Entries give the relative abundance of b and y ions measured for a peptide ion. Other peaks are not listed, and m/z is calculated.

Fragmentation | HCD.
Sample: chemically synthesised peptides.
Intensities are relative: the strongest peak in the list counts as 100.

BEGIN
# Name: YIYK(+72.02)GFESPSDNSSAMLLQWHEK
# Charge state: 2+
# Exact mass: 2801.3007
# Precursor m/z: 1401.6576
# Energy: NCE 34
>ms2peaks
147.113	9% (y1)
276.155	14% (y2)
277.155	100% (b2)
413.214	77% (y3)
440.218	19% (b3)
599.294	70% (y4)
640.334	19% (b4)
727.352	59% (y5)
840.436	61% (y6)
915.428	8% (y16(2+))
953.520	45% (y7)
1084.561	32% (y8)
1155.598	15% (y9)
1242.630	29% (y10)
1329.662	21% (y11)
1443.705	29% (y12)
1558.732	10% (y13)
1742.817	64% (y15)
1829.849	28% (y16)
1958.891	10% (y17)
END

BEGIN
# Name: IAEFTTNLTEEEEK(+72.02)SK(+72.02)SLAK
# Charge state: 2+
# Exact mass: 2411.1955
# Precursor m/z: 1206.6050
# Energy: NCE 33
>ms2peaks
147.113	10% (y1)
185.128	40% (b2)
218.150	12% (y2)
314.171	45% (b3)
331.234	11% (y3)
418.266	36% (y4)
461.239	10% (b4)
562.287	6% (b5)
618.382	25% (y5)
705.414	52% (y6)
777.378	12% (b7)
890.462	10% (b8)
905.530	24% (y7)
1034.573	21% (y8)
1163.615	100% (y9)
1292.658	30% (y10)
1421.701	38% (y11)
1522.748	64% (y12)
1635.832	19% (y13)
1749.875	16% (y14)
1850.923	15% (y15)
1951.971	8% (y16)
END

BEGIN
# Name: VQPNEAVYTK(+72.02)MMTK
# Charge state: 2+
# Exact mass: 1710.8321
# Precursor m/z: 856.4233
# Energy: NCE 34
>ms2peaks
147.113	23% (y1)
228.134	35% (b2)
248.160	14% (y2)
379.201	13% (y3)
510.241	24% (y4)
710.358	26% (y5)
742.860	11% (y12(2+))
811.405	37% (y6)
974.469	100% (y7)
1073.537	26% (y8)
1144.574	42% (y9)
1273.617	29% (y10)
1387.660	21% (y11)
1484.712	45% (y12)
END

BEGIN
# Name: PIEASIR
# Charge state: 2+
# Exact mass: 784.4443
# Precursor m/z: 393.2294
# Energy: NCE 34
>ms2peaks
175.119	41% (y1)
211.144	18% (b2)
288.203	3% (y2)
340.187	2% (b3)
375.235	11% (y3)
411.224	1% (b4)
446.272	36% (y4)
575.315	100% (y5)
688.399	58% (y6)
END

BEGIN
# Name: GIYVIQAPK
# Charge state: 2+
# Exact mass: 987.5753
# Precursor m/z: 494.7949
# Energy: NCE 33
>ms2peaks
147.113	9% (y1)
171.113	23% (b2)
244.166	64% (y2)
278.676	2% (y5(2+))
315.203	41% (y3)
334.176	27% (b3)
409.742	2% (y7(2+))
433.245	2% (b4)
443.261	23% (y4)
556.345	100% (y5)
655.414	57% (y6)
818.477	66% (y7)
END

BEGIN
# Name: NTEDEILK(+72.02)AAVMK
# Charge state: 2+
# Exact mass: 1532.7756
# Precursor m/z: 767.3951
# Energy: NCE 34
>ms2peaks
147.113	48% (y1)
216.098	66% (b2)
278.153	48% (y2)
345.140	10% (b3)
377.222	29% (y3)
416.752	10% (y7(2+))
448.259	56% (y4)
460.167	9% (b4)
519.296	69% (y5)
589.210	19% (b5)
719.412	52% (y6)
832.496	100% (y7)
945.580	40% (y8)
1074.623	28% (y9)
1189.650	61% (y10)
1318.692	34% (y11)
END

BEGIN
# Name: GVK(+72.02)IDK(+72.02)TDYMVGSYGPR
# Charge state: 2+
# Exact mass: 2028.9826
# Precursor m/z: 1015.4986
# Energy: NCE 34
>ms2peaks
157.097	8% (b2)
175.119	6% (y1)
272.172	5% (y2)
329.193	16% (y3)
357.213	100% (b3)
470.297	6% (b4)
492.257	10% (y4)
579.289	7% (y5)
585.324	3% (b5)
636.310	48% (y6)
735.378	26% (y7)
785.440	2% (b6)
866.419	27% (y8)
886.488	1% (b7)
1029.482	53% (y9)
1144.509	45% (y10)
1164.578	1% (b9)
1245.557	71% (y11)
1445.673	37% (y12)
1560.700	85% (y13)
1673.784	45% (y14)
1873.900	2% (y15)
END

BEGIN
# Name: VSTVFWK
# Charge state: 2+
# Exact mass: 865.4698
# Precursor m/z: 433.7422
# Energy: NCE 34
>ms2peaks
147.113	28% (y1)
187.108	20% (b2)
288.155	24% (b3)
290.168	3% (y4(2+))
333.192	100% (y2)
480.261	79% (y3)
579.329	23% (y4)
680.377	29% (y5)
767.409	56% (y6)
END

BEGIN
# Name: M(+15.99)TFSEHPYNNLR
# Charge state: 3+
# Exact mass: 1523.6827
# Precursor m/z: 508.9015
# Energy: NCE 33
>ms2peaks
175.119	10% (y1)
249.090	3% (b2)
288.203	2% (y2)
388.706	24% (y6(2+))
396.159	1% (b3)
402.246	3% (y3)
457.236	16% (y7(2+))
483.191	1% (b4)
516.289	14% (y4)
521.757	2% (y8(2+))
565.273	21% (y9(2+))
612.233	2% (b5)
638.807	21% (y10(2+))
679.352	19% (y5)
689.331	6% (y11(2+))
749.292	1% (b6)
776.405	100% (y6)
913.464	7% (y7)
1042.506	2% (y8)
1129.538	3% (y9)
END

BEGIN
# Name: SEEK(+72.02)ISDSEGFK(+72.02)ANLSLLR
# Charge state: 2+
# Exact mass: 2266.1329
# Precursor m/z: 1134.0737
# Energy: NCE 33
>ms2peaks
175.119	24% (y1)
217.082	12% (b2)
288.203	27% (y2)
346.124	15% (b3)
401.287	7% (y3)
488.319	20% (y4)
546.241	43% (b4)
601.403	9% (y5)
659.325	9% (b5)
715.446	18% (y6)
786.483	26% (y7)
986.599	28% (y8)
1190.689	54% (y10)
1319.732	21% (y11)
1406.764	47% (y12)
1521.791	26% (y13)
1608.823	100% (y14)
1721.907	25% (y15)
END